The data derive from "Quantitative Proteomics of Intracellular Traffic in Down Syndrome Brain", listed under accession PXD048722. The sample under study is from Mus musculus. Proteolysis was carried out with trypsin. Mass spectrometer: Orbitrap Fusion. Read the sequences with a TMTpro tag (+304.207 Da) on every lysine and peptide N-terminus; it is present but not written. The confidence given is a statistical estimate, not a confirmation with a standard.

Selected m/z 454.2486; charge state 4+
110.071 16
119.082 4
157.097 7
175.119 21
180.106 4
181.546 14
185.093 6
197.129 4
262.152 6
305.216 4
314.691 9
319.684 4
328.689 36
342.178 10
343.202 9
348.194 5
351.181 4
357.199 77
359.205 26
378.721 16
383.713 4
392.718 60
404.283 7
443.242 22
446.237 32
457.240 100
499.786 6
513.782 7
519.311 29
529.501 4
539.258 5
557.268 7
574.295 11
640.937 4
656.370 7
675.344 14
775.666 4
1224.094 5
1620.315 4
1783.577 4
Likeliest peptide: VDHGAEIITQSPSR, probability 0.99
Modified residues: only the fixed ones; Bond coverage: 13 of 13; Protein match: Microtubule-associated protein 2 (Map2, P20357); Observed mass: 1812.965 Da
Ions assigned: 110.07 Imm-H, 157.10 SP-CO internal, 175.12 y1, 180.11 y3^2+, 185.09 SP internal, 262.15 y2, 305.22 tag ion, 319.68 b3-H2O^2+, 328.69 b3^2+, 342.18 y3-NH3, 348.19 b4-H2O^2+, 357.20 b4^2+, 359.21 y3, 383.71 b5-H2O^2+, 392.72 b5^2+, 404.28 b1, 446.24 y4, 457.24 b6^2+, 513.78 b7^2+, 519.31 b2, 557.27 y5-NH3, 574.30 y5, 656.37 b3, 675.34 y6